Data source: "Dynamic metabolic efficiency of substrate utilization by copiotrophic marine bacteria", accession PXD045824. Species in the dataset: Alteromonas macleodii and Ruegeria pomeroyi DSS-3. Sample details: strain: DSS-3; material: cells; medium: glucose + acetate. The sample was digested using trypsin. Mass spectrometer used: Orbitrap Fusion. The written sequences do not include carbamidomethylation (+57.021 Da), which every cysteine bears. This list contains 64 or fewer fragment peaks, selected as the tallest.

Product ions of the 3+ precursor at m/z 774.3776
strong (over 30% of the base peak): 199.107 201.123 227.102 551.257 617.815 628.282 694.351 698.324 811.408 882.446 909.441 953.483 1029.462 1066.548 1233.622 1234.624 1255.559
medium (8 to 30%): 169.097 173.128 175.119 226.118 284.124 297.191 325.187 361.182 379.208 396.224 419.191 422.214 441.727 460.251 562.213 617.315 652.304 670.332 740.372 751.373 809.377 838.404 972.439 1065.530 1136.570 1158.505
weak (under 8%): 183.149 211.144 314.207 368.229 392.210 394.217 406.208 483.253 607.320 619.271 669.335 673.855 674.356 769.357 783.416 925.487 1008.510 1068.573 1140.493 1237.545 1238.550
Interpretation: AAAAHEFIAALPEGYDSFVGER
How sure: near certain, 99%
PTMs: none
Precursor error: -0.6 ppm
Backbone bonds with an ion: 16 of 21
Protein match: ABC transporter, ATP binding/permease protein (SPO3005, Q5LP45)
Residues: 512-533
Protein's organism: Ruegeria pomeroyi
Neutral mass: 2320.111 Da
Peak annotations:
y1+: 175.119
LP-CO internal: 183.149
PE-CO internal: 199.107
LP internal: 211.144
PE internal: 227.102
PEG internal: 284.124
y3+: 361.182
a5+: 394.217
b8++: 406.208
b5+: 422.214
b9++: 441.727
y4+: 460.251
b6+: 551.257
PEGYD internal: 562.213
y5+: 607.320
y11-H2O++: 619.271
y11++: 628.282
a7+: 670.332
y6+: 694.351
b7+: 698.324
a8+: 783.416
y7+: 809.377
b8+: 811.408
b9+: 882.446
a10+: 925.487
b10+: 953.483
y8+: 972.439
y9+: 1029.462
y10-H2O+: 1140.493
y10+: 1158.505
y11-H2O+: 1237.545
y11-H2O+ M+1: 1238.550
y11+: 1255.559